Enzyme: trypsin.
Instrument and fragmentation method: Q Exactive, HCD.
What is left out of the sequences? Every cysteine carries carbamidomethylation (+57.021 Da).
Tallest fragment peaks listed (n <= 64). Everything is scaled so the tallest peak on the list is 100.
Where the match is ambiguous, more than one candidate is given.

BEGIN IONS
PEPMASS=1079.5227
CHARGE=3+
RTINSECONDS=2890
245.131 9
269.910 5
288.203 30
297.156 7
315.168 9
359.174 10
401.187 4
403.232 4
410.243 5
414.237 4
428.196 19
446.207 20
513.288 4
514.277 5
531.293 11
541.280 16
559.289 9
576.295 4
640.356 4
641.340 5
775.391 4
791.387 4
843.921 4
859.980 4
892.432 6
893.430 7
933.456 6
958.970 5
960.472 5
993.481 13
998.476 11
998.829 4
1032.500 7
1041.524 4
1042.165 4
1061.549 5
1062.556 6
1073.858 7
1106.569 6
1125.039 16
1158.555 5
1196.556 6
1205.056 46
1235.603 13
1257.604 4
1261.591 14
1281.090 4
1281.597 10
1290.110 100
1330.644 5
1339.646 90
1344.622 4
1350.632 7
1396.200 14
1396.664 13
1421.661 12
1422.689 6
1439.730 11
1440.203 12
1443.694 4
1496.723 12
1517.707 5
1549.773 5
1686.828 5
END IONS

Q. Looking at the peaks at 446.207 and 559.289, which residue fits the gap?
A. The spacing comes out at 113.082. That corresponds to leucine or isoleucine (L/I), residue mass 113.084.

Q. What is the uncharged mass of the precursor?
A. From (m/z − 1.00728) × 3 we get 3235.546 Da.

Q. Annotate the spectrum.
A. b2 at 245.13; internal NSI-H2O at 297.16; internal NSI at 315.17; b3 at 359.17; internal NSIV at 414.24; b4-H2O at 428.20; b4 at 446.21; b5-H2O at 541.28; b5 at 559.29; y5 at 576.30; b6-H2O at 640.36; b6-NH3 at 641.34; y14(2+) at 775.39; y7 at 791.39; y15(2+) at 843.92; y8 at 892.43; y17(2+) at 958.97; y9 at 993.48; y18(2+) at 1032.50; prec-NH3(3+) at 1073.86; y10 at 1106.57; y20(2+) at 1125.04; y21-NH3(2+) at 1196.56; y21(2+) at 1205.06; y11 at 1235.60; y22(2+) at 1261.59; y23-H2O(2+) at 1281.09; y23-NH3(2+) at 1281.60; y23(2+) at 1290.11; y24-H2O(2+) at 1330.64; y24(2+) at 1339.65; y12 at 1350.63; y25(2+) at 1396.20; y13 at 1421.66; y27(2+) at 1496.72; y14 at 1549.77; y15 at 1686.83

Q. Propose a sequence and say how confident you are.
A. LMNSIVGICGQFTEHKADELTTSQACVAR, 99%

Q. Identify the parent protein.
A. Vitellogenin (PSYICH_LOCUS4678, A0A9P0GB72), residues 1621 to 1649.

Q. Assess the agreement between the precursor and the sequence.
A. theoretical_mz=1079.5214; error=+1.2 ppm.

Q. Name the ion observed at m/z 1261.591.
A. m/z 1261.591 corresponds to y22(2+), i.e. the last 22 residues (ICGQFTEHKADELTTSQACVAR), charge 2+.